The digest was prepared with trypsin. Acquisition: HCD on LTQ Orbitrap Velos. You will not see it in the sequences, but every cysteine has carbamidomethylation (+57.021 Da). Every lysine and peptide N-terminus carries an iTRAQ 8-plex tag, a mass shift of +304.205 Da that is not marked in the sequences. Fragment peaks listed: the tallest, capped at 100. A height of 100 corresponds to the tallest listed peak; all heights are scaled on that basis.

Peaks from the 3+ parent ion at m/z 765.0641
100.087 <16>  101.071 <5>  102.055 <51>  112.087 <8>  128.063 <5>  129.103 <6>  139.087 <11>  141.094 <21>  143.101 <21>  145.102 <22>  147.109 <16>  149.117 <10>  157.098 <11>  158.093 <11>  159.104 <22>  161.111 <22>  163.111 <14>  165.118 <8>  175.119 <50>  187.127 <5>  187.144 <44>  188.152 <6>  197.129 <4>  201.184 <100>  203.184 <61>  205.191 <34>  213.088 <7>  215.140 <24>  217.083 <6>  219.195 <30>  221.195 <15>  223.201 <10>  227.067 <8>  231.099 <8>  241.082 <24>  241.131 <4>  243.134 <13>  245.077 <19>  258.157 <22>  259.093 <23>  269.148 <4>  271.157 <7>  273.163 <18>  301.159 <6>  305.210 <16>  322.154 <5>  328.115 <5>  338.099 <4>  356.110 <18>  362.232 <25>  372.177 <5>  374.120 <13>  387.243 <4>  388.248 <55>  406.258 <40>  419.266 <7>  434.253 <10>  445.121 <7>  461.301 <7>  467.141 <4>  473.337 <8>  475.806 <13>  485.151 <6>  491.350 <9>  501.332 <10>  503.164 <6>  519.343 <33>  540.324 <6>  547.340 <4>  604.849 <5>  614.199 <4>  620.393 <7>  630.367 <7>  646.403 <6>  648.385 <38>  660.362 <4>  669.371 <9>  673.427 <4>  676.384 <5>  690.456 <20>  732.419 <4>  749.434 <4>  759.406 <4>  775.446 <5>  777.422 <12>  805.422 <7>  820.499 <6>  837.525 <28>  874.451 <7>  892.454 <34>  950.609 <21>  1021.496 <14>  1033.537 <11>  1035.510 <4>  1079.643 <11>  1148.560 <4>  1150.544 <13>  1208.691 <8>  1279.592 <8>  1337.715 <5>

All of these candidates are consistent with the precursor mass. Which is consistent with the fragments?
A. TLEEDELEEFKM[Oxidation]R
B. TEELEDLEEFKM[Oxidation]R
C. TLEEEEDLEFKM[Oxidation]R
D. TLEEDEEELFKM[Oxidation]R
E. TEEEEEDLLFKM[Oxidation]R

Option D. b and y ions matched in the spectrum: 8 for A, 5 for B, 8 for C, 10 for D and 4 for E.

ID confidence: secure, 99%
Fragment matches:
102.055: Imm-E
175.119: y1
406.258: b1
648.385: b3
892.454: b5
519.343: b2
837.525: y4-CH4SO
258.157: y2-CH4SO
950.609: y5-CH4SO
690.456: y3-CH4SO
356.110: internal-EED-H2O
305.210: intact tag
1021.496: b6
374.120: internal-EED
1150.544: b7
777.422: b4
158.093: y1-NH3
1079.643: y6-CH4SO
501.332: b2-H2O
491.350: a2
1279.592: b8
112.087: Imm-R-NH3
1208.691: y7-CH4SO
620.393: a3
630.367: b3-H2O
874.451: b5-H2O
503.164: internal-EEDE
322.154: y2
1337.715: y8-CH4SO
372.177: internal-LEE
749.434: a4